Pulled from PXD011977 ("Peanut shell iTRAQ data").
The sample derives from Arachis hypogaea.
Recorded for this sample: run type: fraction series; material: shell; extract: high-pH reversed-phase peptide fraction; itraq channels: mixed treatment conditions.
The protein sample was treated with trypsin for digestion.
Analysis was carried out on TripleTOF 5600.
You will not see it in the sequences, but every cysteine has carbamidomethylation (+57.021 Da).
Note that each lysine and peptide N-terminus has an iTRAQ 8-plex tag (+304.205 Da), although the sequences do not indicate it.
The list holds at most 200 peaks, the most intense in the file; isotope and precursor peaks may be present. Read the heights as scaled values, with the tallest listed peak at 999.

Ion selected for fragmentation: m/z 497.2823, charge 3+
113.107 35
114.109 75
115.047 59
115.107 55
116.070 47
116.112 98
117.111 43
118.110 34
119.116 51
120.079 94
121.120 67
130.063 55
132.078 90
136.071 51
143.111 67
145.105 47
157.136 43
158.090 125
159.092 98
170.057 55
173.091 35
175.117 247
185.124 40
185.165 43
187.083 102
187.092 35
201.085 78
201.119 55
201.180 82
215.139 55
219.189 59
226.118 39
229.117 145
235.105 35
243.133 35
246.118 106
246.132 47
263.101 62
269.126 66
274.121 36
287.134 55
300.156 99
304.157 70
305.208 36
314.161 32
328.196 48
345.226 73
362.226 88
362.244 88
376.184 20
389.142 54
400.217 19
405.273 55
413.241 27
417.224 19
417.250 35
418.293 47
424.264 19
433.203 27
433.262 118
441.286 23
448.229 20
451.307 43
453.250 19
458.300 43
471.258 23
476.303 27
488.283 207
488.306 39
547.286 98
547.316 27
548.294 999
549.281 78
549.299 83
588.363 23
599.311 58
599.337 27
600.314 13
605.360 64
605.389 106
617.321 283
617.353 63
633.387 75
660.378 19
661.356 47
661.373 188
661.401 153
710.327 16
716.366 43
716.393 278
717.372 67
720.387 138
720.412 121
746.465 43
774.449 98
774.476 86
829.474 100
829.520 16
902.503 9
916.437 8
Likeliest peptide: GADILVEALER (prob. 99%)
Mods: only the fixed ones
Elemental formula: C58[13C]7H112N17[15N]O21
Monoisotopic mass: 1488.8455 Da
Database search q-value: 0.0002
Stretches of unproven order: none
Assigned peaks: 548.294 is b_3; 617.321 is y_5; 716.393 is y_6; 175.117 is y_1; 488.283 is y_4; 661.373 is b_4; 229.117 is int. DI; 158.090 is y_1-NH3; 433.262 is b_2; 829.474 is y_7; 300.156 is y_5-H2O++; 116.112 is reporter ion; 362.226 is b_1; 774.476 is b_5; 549.299 is b_3 isotope; 201.085 is int. EA; 114.109 is reporter ion; 633.387 is a_4; 304.157 is y_2; 121.120 is reporter ion; 599.311 is y_5-H2O; 201.119 is int. DI-CO; 115.107 is reporter ion; 215.139 is int. LE-CO; 287.134 is y_2-NH3; 405.273 is a_2; 119.116 is reporter ion; 117.111 is reporter ion; 157.136 is int. AL-CO; 746.465 is a_5; 185.124 is int. AL; 305.208 is tag ion; 113.107 is reporter ion; 173.091 is int. EA-CO; 417.250 is y_3; 243.133 is int. LE; 118.110 is reporter ion; 413.241 is int. ADIL; 471.258 is y_4-NH3; 400.217 is y_3-NH3; 600.314 is y_5-H2O isotope